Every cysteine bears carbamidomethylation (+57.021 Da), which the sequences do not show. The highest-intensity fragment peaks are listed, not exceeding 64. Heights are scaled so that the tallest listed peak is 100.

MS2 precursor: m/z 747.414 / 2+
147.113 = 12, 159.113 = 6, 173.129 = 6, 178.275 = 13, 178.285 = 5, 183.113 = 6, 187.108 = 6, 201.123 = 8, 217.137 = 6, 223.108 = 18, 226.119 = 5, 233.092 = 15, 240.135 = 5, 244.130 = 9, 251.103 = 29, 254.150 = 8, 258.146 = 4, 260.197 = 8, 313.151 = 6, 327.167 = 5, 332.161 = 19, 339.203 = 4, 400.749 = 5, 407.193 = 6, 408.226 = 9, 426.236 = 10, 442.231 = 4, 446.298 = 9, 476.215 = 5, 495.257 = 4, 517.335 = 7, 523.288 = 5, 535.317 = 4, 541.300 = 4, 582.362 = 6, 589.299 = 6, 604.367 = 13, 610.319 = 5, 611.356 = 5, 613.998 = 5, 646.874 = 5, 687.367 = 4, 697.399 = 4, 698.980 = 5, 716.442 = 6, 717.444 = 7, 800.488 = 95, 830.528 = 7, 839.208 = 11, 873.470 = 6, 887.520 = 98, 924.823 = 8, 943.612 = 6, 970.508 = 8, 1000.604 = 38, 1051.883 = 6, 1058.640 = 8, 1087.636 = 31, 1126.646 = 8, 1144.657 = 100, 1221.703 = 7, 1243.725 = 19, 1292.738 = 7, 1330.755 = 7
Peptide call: YSVGSLSPVSASVLK
Chance of being right: 0.99
Modifications: none | Matched intensity: 75% | Bonds covered: 12 of 14 | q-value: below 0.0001 | Species: Homo sapiens | Precursor neutral mass: 1492.813 Da | Order not shown by the fragments: P8-V9, S12-V13
What each peak is:
147.113: y1
159.113: internal SV-CO
173.129: internal SL-CO
183.113: internal SL-H2O
187.108: internal SV
201.123: internal SL
223.108: a2
226.119: internal SVG-H2O
233.092: b2-H2O
240.135: internal GSL-H2O
244.130: internal SVG
251.103: b2
258.146: internal GSL
260.197: y2
332.161: b3-H2O
400.749: y8++
407.193: b4
442.231: internal PVSAS
446.298: y4
476.215: b5-H2O
517.335: y5
535.317: y11-H2O++
541.300: internal PVSASV
589.299: b6-H2O
604.367: y6
800.488: y8
887.520: y9
1000.604: y10
1087.636: y11
1126.646: y12-H2O
1144.657: y12
1243.725: y13
1330.755: y14

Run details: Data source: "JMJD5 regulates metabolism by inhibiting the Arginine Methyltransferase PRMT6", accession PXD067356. Organisms in this study: Homo sapiens and Mus musculus. The sample: genotype: JMJD5 catalytically dead mutant. Enzymatic digestion was performed using trypsin. Tandem mass spectra were obtained on Orbitrap Fusion Lumos by means of HCD fragmentation.